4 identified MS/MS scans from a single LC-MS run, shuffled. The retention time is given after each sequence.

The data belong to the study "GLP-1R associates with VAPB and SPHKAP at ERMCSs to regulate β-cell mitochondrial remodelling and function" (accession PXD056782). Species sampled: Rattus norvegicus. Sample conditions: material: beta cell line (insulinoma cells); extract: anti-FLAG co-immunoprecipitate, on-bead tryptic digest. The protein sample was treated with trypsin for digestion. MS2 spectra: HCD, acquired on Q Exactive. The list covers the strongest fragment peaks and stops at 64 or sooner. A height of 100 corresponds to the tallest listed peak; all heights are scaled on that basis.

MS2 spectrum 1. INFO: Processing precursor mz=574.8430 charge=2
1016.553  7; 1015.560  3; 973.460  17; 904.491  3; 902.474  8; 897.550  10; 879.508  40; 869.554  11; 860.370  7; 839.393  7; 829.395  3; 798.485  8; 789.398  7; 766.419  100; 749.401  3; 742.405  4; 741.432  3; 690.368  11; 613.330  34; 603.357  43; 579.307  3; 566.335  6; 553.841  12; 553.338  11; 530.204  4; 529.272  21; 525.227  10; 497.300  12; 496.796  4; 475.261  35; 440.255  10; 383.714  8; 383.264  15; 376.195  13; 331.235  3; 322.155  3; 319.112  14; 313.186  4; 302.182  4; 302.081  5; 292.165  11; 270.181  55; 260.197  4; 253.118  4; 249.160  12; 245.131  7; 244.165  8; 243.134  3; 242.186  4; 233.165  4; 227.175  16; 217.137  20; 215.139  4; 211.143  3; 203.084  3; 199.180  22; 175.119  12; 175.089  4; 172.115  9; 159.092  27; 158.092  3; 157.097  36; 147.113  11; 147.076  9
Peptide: [Carbamyl]-LLIYKVSNR
Confidence in the match: 0.85
Ion assignments: 175.119 (y(1)), 376.195 (y(3)), 475.261 (y(4)), 603.357 (y(5)), 302.182 (y(5)++), 766.419 (y(6)), 383.714 (y(6)++), 879.508 (y(7)), 440.255 (y(7)++), 496.796 (y(8)++), 157.097 (b(1)), 270.181 (b(2)), 383.264 (b(3)), 158.092 (y(1)-NH3), 749.401 (y(6)-NH3), 242.186 (a(2)), 566.335 (precursor-NH3++), 199.180 (internal-LI-CO), 227.175 (internal-LI), 292.165 (internal-YK)
Elution time: 82.2 minutes

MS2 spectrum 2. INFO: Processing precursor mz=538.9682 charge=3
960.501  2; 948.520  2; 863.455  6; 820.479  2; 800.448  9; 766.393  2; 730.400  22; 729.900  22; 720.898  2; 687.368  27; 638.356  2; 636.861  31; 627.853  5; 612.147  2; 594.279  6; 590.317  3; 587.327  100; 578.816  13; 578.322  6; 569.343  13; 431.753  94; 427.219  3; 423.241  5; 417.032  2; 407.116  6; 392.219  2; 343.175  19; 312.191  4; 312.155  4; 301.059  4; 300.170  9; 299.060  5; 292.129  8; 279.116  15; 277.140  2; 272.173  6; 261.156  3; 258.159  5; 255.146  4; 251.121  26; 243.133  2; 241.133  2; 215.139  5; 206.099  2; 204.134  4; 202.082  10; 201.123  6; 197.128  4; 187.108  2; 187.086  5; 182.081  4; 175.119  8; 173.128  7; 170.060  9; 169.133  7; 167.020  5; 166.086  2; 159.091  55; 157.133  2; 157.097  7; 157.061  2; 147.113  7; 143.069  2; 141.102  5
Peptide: [Carbamyl]-IWVPVDHRPSLPR
Confidence in the match: 0.85
Ion assignments: 175.119 (y(1)), 272.173 (y(2)), 569.343 (y(5)), 431.753 (y(7)++), 587.327 (y(10)++), 636.861 (y(11)++), 729.900 (y(12)++), 157.097 (b(1)), 343.175 (b(2)), 720.898 (b(12)++), 255.146 (y(2)-NH3), 423.241 (y(7)-NH3++), 960.501 (y(8)-NH3), 578.322 (y(10)-H2O++), 578.816 (y(10)-NH3++), 627.853 (y(11)-H2O++), 169.133 (internal-VP-CO), 173.128 (internal-SL-CO), 197.128 (internal-VP), 201.123 (internal-SL), 312.155 (internal-PVD), 159.091 (Imm-W), 730.400 (y(12)++ iso1)
Elution time: 78.6 minutes

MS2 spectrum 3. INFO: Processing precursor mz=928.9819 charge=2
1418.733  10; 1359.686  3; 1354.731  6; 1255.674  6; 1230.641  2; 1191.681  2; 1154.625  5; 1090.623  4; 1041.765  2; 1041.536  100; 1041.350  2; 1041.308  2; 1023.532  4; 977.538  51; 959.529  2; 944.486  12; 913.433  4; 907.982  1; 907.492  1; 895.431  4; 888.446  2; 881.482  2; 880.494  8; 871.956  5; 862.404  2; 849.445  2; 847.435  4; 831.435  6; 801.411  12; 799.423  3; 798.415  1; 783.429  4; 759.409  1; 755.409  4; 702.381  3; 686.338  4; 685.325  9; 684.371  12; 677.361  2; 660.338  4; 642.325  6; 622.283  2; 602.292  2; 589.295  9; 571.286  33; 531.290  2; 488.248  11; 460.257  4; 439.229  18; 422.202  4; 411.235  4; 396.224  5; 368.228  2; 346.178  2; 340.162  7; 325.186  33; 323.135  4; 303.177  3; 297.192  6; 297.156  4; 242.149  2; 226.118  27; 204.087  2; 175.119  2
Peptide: [Carbamyl]-APQVYTIPPPKEQM[Oxidation]AK
Confidence in the match: 0.85
Ion assignments: 622.283 (y(5)), 847.435 (y(7)), 944.486 (y(8)), 1041.536 (y(9)), 1154.625 (y(10)), 1255.674 (y(11)), 1418.733 (y(12)), 759.409 (y(13)++), 871.956 (y(15)++), 340.162 (b(3)), 439.229 (b(4)), 602.292 (b(5)), 783.429 (y(7)-CH4SO), 977.538 (y(9)-CH4SO), 1023.532 (y(9)-H2O), 1090.623 (y(10)-CH4SO), 1354.731 (y(12)-CH4SO), 323.135 (b(3)-NH3), 422.202 (b(4)-NH3), 685.325 (b(6)-H2O), 798.415 (b(7)-H2O), 411.235 (a(4)), 325.186 (internal-PQV), 488.248 (internal-PQVY), 589.295 (internal-PQVYT), 677.361 (internal-PPPKEQ), 702.381 (internal-PQVYTI)
Elution time: 66.4 minutes

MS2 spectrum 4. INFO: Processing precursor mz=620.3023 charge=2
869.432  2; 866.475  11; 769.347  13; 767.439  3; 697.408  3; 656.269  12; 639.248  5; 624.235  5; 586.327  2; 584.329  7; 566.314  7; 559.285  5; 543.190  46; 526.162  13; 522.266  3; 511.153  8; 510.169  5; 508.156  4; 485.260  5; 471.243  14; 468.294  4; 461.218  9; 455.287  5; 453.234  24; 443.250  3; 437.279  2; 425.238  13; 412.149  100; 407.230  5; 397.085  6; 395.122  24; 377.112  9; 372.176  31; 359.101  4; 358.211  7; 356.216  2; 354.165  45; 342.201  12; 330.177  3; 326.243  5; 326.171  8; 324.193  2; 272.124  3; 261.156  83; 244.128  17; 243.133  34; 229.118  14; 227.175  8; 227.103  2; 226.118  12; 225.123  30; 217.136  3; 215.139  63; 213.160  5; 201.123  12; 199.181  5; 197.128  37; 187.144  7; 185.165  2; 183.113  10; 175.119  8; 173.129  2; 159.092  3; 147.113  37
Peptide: ELEVLLMC[Trioxidation]NK
Confidence in the match: 0.90
Ion assignments: 147.113 (y(1)), 261.156 (y(2)), 412.149 (y(3)), 543.190 (y(4)), 656.269 (y(5)), 243.133 (b(2)), 372.176 (b(3)), 471.243 (b(4)), 584.329 (b(5)), 697.408 (b(6)), 244.128 (y(2)-NH3), 395.122 (y(3)-NH3), 526.162 (y(4)-NH3), 639.248 (y(5)-NH3), 225.123 (b(2)-H2O), 354.165 (b(3)-H2O), 453.234 (b(4)-H2O), 566.314 (b(5)-H2O), 215.139 (a(2)), 443.250 (a(4)), 185.165 (internal-VL-CO), 199.181 (internal-LL-CO), 201.123 (internal-EV-CO), 213.160 (internal-VL), 227.175 (internal-LL), 229.118 (internal-EV), 324.193 (internal-LEV-H2O), 326.243 (internal-VLL), 342.201 (internal-LEV), 397.085 (internal-MC[Trioxidation]N), 455.287 (internal-LEVL), 510.169 (internal-LMC[Trioxidation]N)
Elution time: 96.4 minutes